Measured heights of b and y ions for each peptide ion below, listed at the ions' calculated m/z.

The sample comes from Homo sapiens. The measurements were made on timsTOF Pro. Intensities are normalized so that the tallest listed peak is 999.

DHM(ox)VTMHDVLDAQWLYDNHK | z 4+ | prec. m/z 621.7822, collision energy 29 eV
253.0931/382 "b_2"; 395.1981/688 "y_6²⁺"; 398.2146/529 "y_3";
400.1285/523 "b_3"; 434.6757/764 "b_7²⁺"; 488.2378/135 "y_7²⁺";
492.1891/688 "b_8²⁺"; 513.2416/905 "y_4"; 541.7233/458 "b_9²⁺";
552.2671/382 "y_8²⁺"; 587.7856/276 "y_9²⁺"; 598.2654/517 "b_10²⁺";
600.2446/488 "b_5"; 655.7788/570 "b_11²⁺"; 676.3049/999 "y_5";
691.2974/699 "b_12²⁺"; 731.2851/981 "b_6"; 755.3267/517 "b_13²⁺";
789.3890/564 "y_6"; 848.3663/317 "b_14²⁺"; 868.3440/317 "b_7";
975.4683/247 "y_7"; 983.3710/441 "b_8"; 1381.5875/359 "b_12"

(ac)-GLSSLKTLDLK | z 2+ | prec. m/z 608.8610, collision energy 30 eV
300.1554/619 "b_3"; 387.1874/999 "b_4"; 500.2715/430 "b_5";
717.4505/999 "y_6"; 729.4141/215 "b_7"; 830.5346/729 "y_7";
842.4982/295 "b_8"; 917.5666/684 "y_8"; 1070.6093/789 "b_10"

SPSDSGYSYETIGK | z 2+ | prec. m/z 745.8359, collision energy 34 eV
272.1241/753 "b_3"; 317.2183/520 "y_3"; 387.1510/637 "b_4";
418.2660/568 "y_4"; 474.1831/999 "b_5"; 531.2045/534 "b_6";
547.3086/506 "y_5"; 694.2679/287 "b_7"; 710.3719/493 "y_6";
781.2999/280 "b_8"; 797.4039/800 "y_7"; 960.4673/643 "y_8";
1017.4888/540 "y_9"; 1073.4058/493 "b_10"; 1104.5208/678 "y_10";
1219.5477/554 "y_11"; 1287.5376/363 "b_12"

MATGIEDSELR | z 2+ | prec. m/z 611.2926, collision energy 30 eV
504.2776/859 "y_4"; 603.2807/318 "b_6"; 619.3046/426 "y_5";
748.3472/418 "y_6"; 861.4312/999 "y_7"; 918.4527/449 "y_8";
1019.5004/77 "y_9"; 1047.4663/194 "b_10"

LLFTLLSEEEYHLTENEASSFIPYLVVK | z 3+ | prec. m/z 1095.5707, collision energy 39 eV
227.1754/706 "b_2"; 374.2438/924 "b_3"; 475.2915/660 "b_4";
588.3755/276 "b_5"; 621.3970/350 "y_5"; 701.4597/241 "b_6";
718.4498/999 "y_6"; 733.8981/321 "y_13²⁺"; 788.4916/465 "b_7";
794.9165/557 "b_13²⁺"; 798.4194/534 "y_14²⁺"; 831.5339/368 "y_7";
917.5342/281 "b_8"; 978.6023/678 "y_8"; 1031.5044/672 "b_17²⁺";
1065.6343/304 "y_9"; 1067.0229/689 "b_18²⁺"; 1110.5389/264 "b_19²⁺";
1152.6664/264 "y_10"; 1175.6194/207 "b_10"; 1227.5892/442 "b_21²⁺";
1284.1312/568 "b_22²⁺"; 1349.1683/362 "y_23²⁺"; 1529.7684/224 "y_26²⁺"

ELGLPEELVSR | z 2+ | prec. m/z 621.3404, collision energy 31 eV
243.1339/271 "b_2"; 300.1554/146 "b_3"; 361.2194/324 "y_3";
413.2395/777 "b_4"; 474.3035/493 "y_4"; 603.3461/433 "y_5";
639.3348/307 "b_6"; 732.3887/441 "y_6"; 768.3774/295 "b_7";
829.4414/999 "y_7"; 942.5255/283 "y_8"; 980.5299/206 "b_9";
999.5469/332 "y_9"

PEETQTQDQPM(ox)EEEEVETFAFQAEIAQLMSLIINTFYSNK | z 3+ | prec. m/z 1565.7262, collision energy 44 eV
348.1877/518 "y_3"; 759.3672/295 "y_6"; 814.3577/582 "b_7";
873.4101/395 "y_7"; 986.4942/618 "y_8"; 1028.5428/999 "y_18²⁺";
1057.4432/920 "b_9"; 1099.5782/288 "y_9"; 1166.1063/144 "y_20²⁺"

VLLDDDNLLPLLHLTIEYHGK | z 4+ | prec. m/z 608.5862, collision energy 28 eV
341.1932/367 "y_3"; 424.2191/309 "y_7²⁺"; 441.2708/607 "b_4";
504.2565/583 "y_4"; 549.2905/754 "y_9²⁺"; 556.2977/318 "b_5";
605.8326/573 "y_10²⁺"; 633.2991/250 "y_5"; 662.3746/529 "y_11²⁺";
671.3246/353 "b_6"; 710.9010/122 "y_12²⁺"; 746.3832/416 "y_6";
767.4431/304 "y_13²⁺"; 785.3676/485 "b_7"; 847.4308/382 "y_7";
898.4517/490 "b_8"; 960.5149/215 "y_8"; 996.0334/284 "y_17²⁺";
1053.5470/999 "y_18²⁺"; 1097.5739/514 "y_9"; 1210.6578/108 "y_10"

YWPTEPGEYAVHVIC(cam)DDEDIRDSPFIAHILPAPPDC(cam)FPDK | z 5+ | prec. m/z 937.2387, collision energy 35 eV
350.1499/999 "b_2"; 359.1925/320 "y_3"; 572.2606/533 "y_10²⁺";
666.2916/410 "y_5"; 677.2930/746 "b_5"; 1046.4612/354 "y_9";
1143.5139/365 "y_10"

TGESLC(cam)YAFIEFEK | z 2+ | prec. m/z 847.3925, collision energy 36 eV
288.1190/765 "b_3"; 375.1510/608 "b_4"; 423.2238/711 "y_3";
488.2351/288 "b_5"; 552.2664/418 "y_4"; 648.2657/261 "b_6";
665.3505/527 "y_5"; 811.3291/451 "b_7"; 812.4189/999 "y_6";
882.3662/337 "b_8"; 883.4560/195 "y_7"; 1029.4346/179 "b_9";
1046.5193/179 "y_8"; 1142.5187/114 "b_10"; 1206.5499/299 "y_9";
1319.6340/114 "y_10"; 1418.6296/782 "b_12"

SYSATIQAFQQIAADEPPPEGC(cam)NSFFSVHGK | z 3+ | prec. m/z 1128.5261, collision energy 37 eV
440.2616/986 "y_4"; 623.3035/654 "b_6"; 751.3621/390 "b_7";
822.3992/182 "b_8"; 830.3828/999 "y_15²⁺"; 1022.5054/57 "y_9";
1023.4547/528 "y_19²⁺"; 1225.5848/440 "b_11"; 1381.1373/528 "y_25²⁺"